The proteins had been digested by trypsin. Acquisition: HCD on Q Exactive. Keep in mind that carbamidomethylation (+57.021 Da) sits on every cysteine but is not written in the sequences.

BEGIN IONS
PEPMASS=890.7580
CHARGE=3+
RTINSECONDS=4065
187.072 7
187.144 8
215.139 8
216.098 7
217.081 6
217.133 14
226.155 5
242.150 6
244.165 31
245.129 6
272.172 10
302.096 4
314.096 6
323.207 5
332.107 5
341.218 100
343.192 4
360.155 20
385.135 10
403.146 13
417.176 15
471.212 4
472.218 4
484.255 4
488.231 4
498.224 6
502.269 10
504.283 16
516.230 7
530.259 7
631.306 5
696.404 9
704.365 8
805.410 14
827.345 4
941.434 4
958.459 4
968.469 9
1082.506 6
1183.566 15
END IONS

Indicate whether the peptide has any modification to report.
No, none.

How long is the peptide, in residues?
A total of 24 residues.

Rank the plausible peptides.
ADDTLQNSLPFDGITNYTAEYPPK, probability 99%

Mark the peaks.
341.22: y_3, 244.17: y_2, 360.16: internal PFD, 504.28: y_4, 417.18: internal PFDG, 1183.57: y_10, 217.13: internal PF-CO, 805.41: y_7, 403.15: b_4, 385.14: b_4-H2O, 968.47: y_8, 215.14: internal TL, 704.37: y_6, 187.14: internal TL-CO, 516.23: b_5, 530.26: internal PFDGI, 216.10: internal TN, 187.07: b_2, 498.22: b_5-H2O, 242.15: internal LQ, 1082.51: y_9, 217.08: internal DT, 245.13: internal PF, 314.10: internal DDT-H2O, 226.16: y_2-H2O, 332.11: internal DDT, 323.21: y_3-H2O, 631.31: internal PFDGIT, 302.10: b_3, 827.35: b_8-H2O, 958.46: b_9, 941.43: b_9-NH3

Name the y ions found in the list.
y2, y3, y4, y6, y7, y8, y9 and y10.

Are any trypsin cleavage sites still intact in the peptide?
No site was missed.

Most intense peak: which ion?
m/z 341.218, ion y_3, the last 3 residues (PPK), charge 1+.

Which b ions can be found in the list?
b2, b3, b4, b5 and b9.